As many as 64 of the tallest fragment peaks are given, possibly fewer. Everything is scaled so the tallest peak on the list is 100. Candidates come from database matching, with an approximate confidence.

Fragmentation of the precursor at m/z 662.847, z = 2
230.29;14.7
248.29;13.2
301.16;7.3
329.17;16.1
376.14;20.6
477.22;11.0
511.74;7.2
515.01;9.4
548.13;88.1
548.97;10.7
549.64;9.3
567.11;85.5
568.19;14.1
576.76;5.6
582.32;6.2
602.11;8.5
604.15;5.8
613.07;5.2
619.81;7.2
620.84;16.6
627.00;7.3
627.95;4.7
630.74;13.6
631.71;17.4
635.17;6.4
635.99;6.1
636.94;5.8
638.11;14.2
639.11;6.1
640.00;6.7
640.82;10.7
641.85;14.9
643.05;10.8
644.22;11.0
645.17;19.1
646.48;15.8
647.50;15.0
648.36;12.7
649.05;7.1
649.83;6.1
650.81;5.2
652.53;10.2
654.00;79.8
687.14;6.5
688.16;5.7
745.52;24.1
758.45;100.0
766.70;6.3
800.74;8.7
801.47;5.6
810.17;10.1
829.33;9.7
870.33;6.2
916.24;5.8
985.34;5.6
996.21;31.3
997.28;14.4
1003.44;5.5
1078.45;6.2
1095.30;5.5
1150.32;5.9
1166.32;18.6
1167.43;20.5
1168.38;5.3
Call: [TMT6plex]-VWQDASSFR - 99%
Molecular formula: C57[13C]4H90N15[15N]O17 | Calculated monoisotopic mass: 1323.6774 Da | Bond coverage: 7 of 8 | From protein: Aspartyl/asparaginyl beta-hydroxylase (ASPH, Q12797) | Residues: 727-735 | Organism: Homo sapiens | Specificity: one end was not made by the enzyme | Residues whose order the peaks leave open: Q3-D4
What each peak is: 758.45 [b4]; 567.11 [y5]; 654.00 [p-H2O²⁺]; 996.21 [y8]; 329.17 [b1]; 997.28 [y8 isotope]; 568.19 [y5 isotope]; 810.17 [y7]; 829.33 [b5]; 515.01 [b2]; 301.16 [a1]; 1150.32 [b8]; 916.24 [b6]; 985.34 [b7-H2O]; 1003.44 [b7]

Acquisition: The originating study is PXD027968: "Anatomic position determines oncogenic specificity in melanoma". Organism of origin: Homo sapiens. Conditions of this sample: strain: WM3918; material: melanoma cells; genotype: CRKL overexpression; extract: anti-V5 immunoprecipitation; multiplexed groups: V5-tagged CRKL bait (6 replicates) and untagged CRKL control (5 replicates). Protease used: trypsin. Fragmentation by CID; spectra measured on Orbitrap Fusion Lumos. Expect fragment mass errors of up to 0.5 m/z.